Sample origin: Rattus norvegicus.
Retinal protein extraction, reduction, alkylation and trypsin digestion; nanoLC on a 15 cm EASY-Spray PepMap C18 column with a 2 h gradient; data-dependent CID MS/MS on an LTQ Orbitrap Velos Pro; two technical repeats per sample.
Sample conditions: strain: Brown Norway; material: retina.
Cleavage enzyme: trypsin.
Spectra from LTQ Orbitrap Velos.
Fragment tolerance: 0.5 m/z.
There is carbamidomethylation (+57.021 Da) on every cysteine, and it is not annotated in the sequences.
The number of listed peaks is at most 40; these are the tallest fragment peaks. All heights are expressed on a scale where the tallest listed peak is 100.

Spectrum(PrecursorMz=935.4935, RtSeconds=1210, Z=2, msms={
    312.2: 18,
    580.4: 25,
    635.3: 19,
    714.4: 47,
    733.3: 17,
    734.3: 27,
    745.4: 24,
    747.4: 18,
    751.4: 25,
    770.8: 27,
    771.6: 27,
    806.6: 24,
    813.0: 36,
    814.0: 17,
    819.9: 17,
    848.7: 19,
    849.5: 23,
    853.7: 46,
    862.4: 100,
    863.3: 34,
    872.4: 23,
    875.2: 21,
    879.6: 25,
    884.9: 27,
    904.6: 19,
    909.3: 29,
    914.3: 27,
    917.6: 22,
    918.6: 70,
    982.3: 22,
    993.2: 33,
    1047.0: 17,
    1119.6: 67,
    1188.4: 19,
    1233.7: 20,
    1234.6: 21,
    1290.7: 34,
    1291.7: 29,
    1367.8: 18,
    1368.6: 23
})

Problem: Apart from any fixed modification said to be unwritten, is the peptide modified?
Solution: No modifications to list.

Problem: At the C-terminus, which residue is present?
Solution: Lysine (K).

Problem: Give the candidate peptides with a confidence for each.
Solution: LTDIHGNPLQYDKEVK
Match probability: 99%

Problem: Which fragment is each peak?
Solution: y7 at 909.3; y9 at 1119.6; y10 at 1233.7; y11 at 1290.7; y12(2+) at 714.4; y13(2+) at 770.8; b5 at 580.4; b7 at 751.4; b12 at 1367.8; b14(2+) at 813.0; b15(2+) at 862.4; b3-H2O at 312.2; b7-H2O at 733.3; b7-NH3 at 734.3; b11-H2O at 1234.6; y11 M+1 at 1291.7

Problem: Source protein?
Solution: 3'(2'),5'-bisphosphate nucleotidase 1 (Bpnt1, Q9Z1N4), residues 262 to 277.